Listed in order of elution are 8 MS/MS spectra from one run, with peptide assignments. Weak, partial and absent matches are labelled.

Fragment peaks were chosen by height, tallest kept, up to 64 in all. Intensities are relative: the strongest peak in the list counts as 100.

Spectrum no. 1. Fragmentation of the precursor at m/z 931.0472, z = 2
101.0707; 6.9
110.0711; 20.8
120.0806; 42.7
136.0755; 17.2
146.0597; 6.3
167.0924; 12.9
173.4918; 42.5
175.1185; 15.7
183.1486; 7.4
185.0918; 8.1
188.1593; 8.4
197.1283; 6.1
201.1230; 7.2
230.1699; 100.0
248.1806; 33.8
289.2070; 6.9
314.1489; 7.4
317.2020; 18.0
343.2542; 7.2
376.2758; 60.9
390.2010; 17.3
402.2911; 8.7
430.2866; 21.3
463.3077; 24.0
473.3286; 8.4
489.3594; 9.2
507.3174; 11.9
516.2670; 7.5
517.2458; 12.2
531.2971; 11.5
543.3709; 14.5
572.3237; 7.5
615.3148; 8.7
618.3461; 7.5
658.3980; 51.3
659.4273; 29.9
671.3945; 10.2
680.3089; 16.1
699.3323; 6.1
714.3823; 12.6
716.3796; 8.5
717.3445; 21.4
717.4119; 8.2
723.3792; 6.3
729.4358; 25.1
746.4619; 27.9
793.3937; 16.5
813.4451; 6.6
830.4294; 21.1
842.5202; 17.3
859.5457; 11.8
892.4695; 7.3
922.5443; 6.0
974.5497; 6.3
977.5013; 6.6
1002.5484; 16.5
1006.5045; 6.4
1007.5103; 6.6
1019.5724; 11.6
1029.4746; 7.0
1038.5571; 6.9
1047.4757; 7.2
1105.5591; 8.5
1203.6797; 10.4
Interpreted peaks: 376.2758 (y(1)), 463.3077 (y(2)), 659.4273 (y(4)), 746.4619 (y(5)), 859.5457 (y(6)), 1019.5724 (y(7)), 317.2020 (b(1)), 430.2866 (b(2)), 543.3709 (b(3)), 658.3980 (b(4)), 729.4358 (b(5)), 842.5202 (b(6)), 1002.5484 (b(7)), 289.2070 (a(1)), 402.2911 (a(2)), 974.5497 (a(7)), 230.1699 (cleaved tag)
Putative peptide: [+229.1629]-SLLDALC[+57.0215]ISPVSK[+229.1629] (prob. 0.99)
Chemical formula: C77[13C]8H147N17[15N]2O24S; Monoisotopic mass: 1860.0796 Da; Protein match: PDZ and LIM domain 5 (PDLIM5, A0A8D1KNL1); Residues: 303-315; Protein's organism: Sus scrofa

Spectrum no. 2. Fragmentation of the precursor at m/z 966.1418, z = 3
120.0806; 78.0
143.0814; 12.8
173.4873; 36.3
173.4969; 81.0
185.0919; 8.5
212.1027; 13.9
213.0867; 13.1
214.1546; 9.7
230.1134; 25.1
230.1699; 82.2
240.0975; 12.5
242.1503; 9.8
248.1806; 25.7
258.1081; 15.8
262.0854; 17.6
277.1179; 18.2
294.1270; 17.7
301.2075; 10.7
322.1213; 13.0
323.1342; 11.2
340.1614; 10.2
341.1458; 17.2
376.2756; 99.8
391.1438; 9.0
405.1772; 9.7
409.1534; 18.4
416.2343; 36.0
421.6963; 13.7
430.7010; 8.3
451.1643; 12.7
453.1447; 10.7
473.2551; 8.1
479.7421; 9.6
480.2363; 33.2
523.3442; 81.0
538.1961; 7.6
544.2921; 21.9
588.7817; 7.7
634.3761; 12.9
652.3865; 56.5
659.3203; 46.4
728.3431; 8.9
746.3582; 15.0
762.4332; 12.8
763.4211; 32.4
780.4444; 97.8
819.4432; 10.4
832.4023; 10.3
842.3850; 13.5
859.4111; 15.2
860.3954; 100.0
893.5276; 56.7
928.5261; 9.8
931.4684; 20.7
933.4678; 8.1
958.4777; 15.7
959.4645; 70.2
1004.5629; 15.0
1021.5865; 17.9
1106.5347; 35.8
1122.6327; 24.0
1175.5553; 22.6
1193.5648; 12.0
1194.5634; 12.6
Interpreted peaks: 376.2756 (y(1)), 523.3442 (y(2)), 652.3865 (y(3)), 780.4444 (y(4)), 893.5276 (y(5)), 1021.5865 (y(6)), 301.2075 (b(1)), 634.3761 (y(3)-H2O), 762.4332 (y(4)-H2O), 763.4211 (y(4)-NH3), 1004.5629 (y(6)-NH3), 212.1027 (int. AAS-H2O), 230.1134 (int. AAS), 240.0975 (int. EGA-H2O), 258.1081 (int. EGA), 405.1772 (int. QEF), 538.1961 (int. M[+15.9949]FDQ), 120.0806 (Imm-F), 230.1699 (cleaved tag)
Putative peptide: [+229.1629]-AEGAASSN[+0.9840]VFSM[+15.9949]FDQSQIQEFK[+229.1629] (prob. 0.55); [+229.1629]-AEGAASSNVFSM[+15.9949]FDQSQIQEFK[+229.1629] selected as M+1 (prob. 0.30); [+229.1629]-AEGAASSNVFSM[+15.9949]FDQ[+0.9840]SQIQEFK[+229.1629] (prob. 0.05)
Deamidation and a 13C precursor both add about 1 Da.
Protein match: Myosin light chain 10 (MYL10, A0A8D1VPV0); Residues: 10-31; Protein's organism: Sus scrofa

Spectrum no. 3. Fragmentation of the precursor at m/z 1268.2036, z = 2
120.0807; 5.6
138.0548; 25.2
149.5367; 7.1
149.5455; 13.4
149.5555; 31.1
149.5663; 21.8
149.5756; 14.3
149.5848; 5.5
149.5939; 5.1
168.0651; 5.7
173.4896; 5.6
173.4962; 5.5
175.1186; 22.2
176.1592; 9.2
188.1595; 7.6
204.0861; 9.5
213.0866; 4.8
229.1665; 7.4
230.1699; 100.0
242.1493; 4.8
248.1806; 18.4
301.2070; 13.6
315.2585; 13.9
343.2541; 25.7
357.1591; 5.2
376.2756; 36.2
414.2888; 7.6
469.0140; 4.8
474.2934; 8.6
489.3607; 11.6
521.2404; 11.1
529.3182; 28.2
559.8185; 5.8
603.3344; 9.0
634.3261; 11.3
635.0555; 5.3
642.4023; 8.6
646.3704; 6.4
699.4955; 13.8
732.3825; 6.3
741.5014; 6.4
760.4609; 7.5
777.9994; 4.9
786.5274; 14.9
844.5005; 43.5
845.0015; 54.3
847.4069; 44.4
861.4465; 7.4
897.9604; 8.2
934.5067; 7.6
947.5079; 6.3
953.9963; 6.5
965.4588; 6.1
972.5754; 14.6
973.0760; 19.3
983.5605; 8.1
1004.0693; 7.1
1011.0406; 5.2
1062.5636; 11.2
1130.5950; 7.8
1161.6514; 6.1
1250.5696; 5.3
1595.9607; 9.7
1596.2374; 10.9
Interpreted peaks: 175.1186 (y(1)), 741.5014 (y(6)), 760.4609 (y(10)++), 844.5005 (y(12)++), 343.2541 (b(1)), 474.2934 (b(2)), 603.3344 (b(3)), 732.3825 (b(4)), 847.4069 (b(5)), 953.9963 (b(12)++), 315.2585 (a(1)), 947.5079 (int. PAK[+229.1629]YEE), 230.1699 (cleaved tag), 845.0015 (y(12)++ M+1)
Putative peptide: [+229.1629]-LMEEDPAK[+229.1629]YEELLQVIR selected as M+1 (prob. 0.99)
Chemical formula: C108[13C]8H190N24[15N]2O34S; Monoisotopic mass: 2533.3868 Da

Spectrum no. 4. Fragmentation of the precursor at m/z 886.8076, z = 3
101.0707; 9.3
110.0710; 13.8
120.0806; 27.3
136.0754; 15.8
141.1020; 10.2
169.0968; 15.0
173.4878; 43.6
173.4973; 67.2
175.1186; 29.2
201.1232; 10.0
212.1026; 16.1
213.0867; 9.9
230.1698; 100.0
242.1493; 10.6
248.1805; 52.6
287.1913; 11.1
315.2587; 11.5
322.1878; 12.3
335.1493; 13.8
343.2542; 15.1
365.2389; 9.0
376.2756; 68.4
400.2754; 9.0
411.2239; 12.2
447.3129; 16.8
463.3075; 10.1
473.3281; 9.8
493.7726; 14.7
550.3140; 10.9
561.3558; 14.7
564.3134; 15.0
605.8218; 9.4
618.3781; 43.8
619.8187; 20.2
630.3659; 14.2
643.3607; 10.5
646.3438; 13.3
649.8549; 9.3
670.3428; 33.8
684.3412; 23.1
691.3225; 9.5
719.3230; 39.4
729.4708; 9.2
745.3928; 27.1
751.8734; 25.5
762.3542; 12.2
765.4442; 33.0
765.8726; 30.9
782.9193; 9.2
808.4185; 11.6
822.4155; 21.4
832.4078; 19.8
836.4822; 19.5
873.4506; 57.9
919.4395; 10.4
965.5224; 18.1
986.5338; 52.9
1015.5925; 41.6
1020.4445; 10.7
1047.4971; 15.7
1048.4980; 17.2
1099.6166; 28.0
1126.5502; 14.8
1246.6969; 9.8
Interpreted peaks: 175.1186 (y(1)), 322.1878 (y(2)), 1015.5925 (y(9)), 343.2542 (b(1)), 643.3607 (b(4)), 619.8187 (b(9)++), 684.3412 (b(10)++), 765.8726 (b(11)++), 822.4155 (b(12)++), 315.2587 (a(1)), 110.0710 (Imm-H), 120.0806 (Imm-F), 136.0754 (Imm-Y), 230.1698 (cleaved tag)
Putative peptide: [+229.1629]-IANDSSLNH[+57.0215]EYLPILGLAEFR (prob. 0.35)

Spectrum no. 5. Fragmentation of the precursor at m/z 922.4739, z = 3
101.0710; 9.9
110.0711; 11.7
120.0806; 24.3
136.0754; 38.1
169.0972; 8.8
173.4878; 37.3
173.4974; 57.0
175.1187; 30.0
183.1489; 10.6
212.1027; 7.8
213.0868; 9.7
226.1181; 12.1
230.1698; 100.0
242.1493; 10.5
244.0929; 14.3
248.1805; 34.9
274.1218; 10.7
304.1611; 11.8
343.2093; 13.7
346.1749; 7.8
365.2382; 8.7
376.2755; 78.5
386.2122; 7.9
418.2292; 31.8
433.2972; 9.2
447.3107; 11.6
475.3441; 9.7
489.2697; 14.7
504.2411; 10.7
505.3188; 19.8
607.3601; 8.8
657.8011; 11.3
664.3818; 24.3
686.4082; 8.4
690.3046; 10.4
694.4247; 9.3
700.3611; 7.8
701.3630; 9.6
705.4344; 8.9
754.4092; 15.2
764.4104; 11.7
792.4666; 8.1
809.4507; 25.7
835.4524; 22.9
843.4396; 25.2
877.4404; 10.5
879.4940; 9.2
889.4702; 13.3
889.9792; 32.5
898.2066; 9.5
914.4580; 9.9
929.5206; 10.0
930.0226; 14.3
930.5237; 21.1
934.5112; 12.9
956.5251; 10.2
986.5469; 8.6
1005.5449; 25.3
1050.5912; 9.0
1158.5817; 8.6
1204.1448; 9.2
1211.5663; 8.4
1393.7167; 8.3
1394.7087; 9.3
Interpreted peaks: 175.1187 (y(1)), 343.2093 (y(3)), 1393.7167 (y(13)), 764.4104 (b(5)), 835.4524 (b(6)), 934.5112 (b(7)), 1005.5449 (b(8)), 365.2382 (a(1)), 101.0710 (Imm-Q), 120.0806 (Imm-F), 136.0754 (Imm-Y), 230.1698 (cleaved tag), 1394.7087 (y(13) M+1)
Putative peptide: [+229.1629]-YSVGQAVAYMAPGSFAEYTVVPAR selected as M+2 (prob. 0.75)

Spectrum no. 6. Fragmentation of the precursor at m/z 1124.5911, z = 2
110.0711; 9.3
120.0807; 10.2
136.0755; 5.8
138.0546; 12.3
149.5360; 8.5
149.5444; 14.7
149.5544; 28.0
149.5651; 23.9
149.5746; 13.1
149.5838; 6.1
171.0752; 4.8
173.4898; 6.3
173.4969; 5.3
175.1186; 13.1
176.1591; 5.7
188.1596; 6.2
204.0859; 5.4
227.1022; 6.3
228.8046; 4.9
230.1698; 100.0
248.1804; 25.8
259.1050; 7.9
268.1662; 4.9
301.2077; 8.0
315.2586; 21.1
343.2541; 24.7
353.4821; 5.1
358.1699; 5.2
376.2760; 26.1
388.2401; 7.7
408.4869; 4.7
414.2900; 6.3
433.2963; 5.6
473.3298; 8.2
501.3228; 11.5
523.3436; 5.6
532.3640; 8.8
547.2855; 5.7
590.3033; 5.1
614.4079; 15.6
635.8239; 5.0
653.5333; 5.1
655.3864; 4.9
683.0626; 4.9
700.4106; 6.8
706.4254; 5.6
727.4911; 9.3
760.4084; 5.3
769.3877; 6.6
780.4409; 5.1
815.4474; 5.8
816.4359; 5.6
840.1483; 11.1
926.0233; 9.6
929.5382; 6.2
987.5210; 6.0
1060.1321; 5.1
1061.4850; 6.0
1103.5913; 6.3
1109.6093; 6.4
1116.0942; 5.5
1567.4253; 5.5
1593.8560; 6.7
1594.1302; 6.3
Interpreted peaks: 175.1186 (y(1)), 547.2855 (y(5)), 301.2077 (b(1)), 388.2401 (b(2)), 501.3228 (b(3)), 614.4079 (b(4)), 727.4911 (b(5)), 473.3298 (a(3)), 230.1698 (cleaved tag)
Putative peptide: [+229.1629]-ASILIMLTDGEPTEGVTDR selected as M+1 (prob. 0.90)
Chemical formula: C93[13C]4H164N23[15N]O34S; Monoisotopic mass: 2246.1667 Da

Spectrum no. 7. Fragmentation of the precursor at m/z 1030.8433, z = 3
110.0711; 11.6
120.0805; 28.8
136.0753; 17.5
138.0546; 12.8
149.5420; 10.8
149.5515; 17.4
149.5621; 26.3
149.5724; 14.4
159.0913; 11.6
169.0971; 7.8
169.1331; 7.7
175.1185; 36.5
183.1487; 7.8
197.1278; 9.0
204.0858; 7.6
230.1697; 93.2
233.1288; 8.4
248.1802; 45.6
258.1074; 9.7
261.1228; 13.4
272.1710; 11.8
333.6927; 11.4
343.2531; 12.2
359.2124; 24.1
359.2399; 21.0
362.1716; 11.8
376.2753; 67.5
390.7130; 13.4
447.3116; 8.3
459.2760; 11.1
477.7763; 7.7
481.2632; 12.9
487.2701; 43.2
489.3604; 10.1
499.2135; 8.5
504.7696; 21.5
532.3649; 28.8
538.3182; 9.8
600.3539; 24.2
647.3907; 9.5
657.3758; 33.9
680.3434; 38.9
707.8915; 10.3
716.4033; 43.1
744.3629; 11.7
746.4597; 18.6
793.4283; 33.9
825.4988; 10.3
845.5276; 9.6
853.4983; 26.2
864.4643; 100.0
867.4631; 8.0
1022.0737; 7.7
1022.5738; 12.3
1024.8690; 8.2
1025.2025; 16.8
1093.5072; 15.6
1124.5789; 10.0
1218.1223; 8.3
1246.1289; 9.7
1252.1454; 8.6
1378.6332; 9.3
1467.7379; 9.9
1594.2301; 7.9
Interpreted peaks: 175.1185 (y(1)), 272.1710 (y(2)), 744.3629 (y(6)), 1093.5072 (y(8)), 1378.6332 (y(11)), 680.3434 (b(4)), 793.4283 (b(5)), 864.4643 (b(6)), 1124.5789 (b(8)), 362.1716 (int. PYT), 120.0805 (Imm-F), 136.0753 (Imm-Y), 159.0913 (Imm-W), 230.1697 (cleaved tag)
Putative peptide: [+229.1629]-FSTDIAPYTTC[+57.0215]LIN[+0.9840]GIYWEQNTPR (prob. 0.80); [+229.1629]-FSTDIAPYTTC[+57.0215]LINGIYWEQNTPR selected as M+1 (prob. 0.10)
Deamidation and a 13C precursor both add about 1 Da.

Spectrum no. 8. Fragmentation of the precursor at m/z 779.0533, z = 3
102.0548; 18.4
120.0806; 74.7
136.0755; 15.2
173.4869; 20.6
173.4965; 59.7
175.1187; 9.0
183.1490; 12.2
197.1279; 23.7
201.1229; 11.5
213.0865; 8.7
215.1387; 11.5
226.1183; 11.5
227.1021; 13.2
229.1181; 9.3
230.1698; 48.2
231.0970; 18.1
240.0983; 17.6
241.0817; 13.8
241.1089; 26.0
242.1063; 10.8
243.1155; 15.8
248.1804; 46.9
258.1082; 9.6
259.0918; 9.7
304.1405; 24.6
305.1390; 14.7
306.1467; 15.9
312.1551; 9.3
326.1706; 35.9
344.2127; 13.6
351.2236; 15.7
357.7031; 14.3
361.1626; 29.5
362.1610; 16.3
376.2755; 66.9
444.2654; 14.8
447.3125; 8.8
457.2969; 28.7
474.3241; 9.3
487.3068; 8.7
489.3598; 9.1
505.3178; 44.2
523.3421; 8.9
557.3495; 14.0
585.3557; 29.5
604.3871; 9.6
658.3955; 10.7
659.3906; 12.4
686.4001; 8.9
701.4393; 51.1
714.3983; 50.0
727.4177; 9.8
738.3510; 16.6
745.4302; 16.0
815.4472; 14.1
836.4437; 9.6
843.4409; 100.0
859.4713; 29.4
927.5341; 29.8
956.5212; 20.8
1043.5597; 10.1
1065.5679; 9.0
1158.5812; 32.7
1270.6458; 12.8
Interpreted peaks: 175.1187 (y(1)), 738.3510 (y(8)), 659.3906 (b(5)), 361.1626 (y(8)-NH3++), 102.0548 (Imm-E), 120.0806 (Imm-F), 230.1698 (cleaved tag)
Putative peptide: [+229.1629]-AGTLSITEFADM[+15.9949]LSGSAGGFR selected as M+2 (prob. 0.15); [+229.1629]-ARSTSHSEMPAAEDEEK[+229.1629] selected as M+2 (prob. 0.15); [+229.1629]-PLTLSGWASGC[+57.0215]PSGTLSDSGR (prob. 0.10)
The fragments do not clearly separate these candidates.

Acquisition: This one is from Sus scrofa domesticus. Proteolytic enzyme: trypsin. Run on Orbitrap Fusion, fragmented with HCD.